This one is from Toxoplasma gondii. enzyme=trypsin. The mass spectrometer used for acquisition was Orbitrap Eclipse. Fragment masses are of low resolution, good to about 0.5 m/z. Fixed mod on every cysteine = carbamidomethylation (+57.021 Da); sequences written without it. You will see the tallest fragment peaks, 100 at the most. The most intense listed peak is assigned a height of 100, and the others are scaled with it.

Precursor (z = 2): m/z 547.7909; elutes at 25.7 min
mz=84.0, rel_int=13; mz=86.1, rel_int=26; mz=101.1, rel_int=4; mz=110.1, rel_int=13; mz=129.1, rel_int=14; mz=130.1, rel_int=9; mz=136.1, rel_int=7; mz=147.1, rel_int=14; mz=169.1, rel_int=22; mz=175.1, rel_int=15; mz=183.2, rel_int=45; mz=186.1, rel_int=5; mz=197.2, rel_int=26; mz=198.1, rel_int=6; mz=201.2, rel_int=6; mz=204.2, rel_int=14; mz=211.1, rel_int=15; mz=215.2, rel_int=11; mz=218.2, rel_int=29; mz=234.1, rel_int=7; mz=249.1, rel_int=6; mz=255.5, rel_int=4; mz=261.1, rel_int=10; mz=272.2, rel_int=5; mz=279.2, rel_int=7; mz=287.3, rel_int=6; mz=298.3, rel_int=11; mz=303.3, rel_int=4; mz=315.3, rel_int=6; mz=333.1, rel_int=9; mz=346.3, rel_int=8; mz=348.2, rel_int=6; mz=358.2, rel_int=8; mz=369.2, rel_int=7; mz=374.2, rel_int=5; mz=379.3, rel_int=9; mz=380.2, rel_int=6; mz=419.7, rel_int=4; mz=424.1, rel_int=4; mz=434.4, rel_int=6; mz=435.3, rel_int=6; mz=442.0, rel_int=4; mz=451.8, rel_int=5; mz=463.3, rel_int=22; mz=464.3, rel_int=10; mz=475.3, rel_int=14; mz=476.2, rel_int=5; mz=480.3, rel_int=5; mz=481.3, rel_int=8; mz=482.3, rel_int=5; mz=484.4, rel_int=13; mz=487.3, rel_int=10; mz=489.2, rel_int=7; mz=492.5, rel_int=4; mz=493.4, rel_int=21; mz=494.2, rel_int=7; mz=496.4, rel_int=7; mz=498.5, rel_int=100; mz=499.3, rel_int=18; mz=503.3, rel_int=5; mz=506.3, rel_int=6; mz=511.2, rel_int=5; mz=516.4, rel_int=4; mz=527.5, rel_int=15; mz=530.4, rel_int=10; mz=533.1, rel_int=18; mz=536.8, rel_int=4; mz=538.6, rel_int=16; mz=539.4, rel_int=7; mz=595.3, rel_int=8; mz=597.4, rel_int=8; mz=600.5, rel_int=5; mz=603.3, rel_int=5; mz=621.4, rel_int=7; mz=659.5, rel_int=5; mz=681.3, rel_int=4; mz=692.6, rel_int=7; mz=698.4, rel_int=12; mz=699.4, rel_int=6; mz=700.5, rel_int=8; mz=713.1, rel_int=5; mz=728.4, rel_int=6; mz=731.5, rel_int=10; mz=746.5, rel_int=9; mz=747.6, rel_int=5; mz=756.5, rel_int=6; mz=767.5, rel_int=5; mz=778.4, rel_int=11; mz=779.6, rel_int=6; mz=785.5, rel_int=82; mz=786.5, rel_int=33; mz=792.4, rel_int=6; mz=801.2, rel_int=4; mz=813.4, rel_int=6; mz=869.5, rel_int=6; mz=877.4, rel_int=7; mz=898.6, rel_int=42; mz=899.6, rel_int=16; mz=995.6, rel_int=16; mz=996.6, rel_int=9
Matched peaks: immonium L/I (86.1); immonium Y (136.1); y1 (147.1); a2 (169.1); b2 (197.2); y2-NH3 (201.2); y2 (218.2); y3-H2O (315.3); y3 (333.1); b4-H2O (379.3); b5-H2O (480.3); y4 (496.4); b5 or y9²⁺ (498.5); y5 (597.4); y6 (698.4); y6 iso1 (699.4); y7-H2O (767.5); y7 (785.5); y7 iso1 (786.5); b8 (877.4); y8 (898.6); y8 iso1 (899.6); y9 (995.6); y9 iso1 (996.6)
What it could be:
#1 VPISTTYDAK: 99%
Monoisotopic mass: 1093.5655 Da | Share of listed intensity explained: 43% | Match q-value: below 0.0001 | Taxon: Toxoplasma gondii | Precursor neutral mass: 1093.567 Da | Residues the ladder does not order: none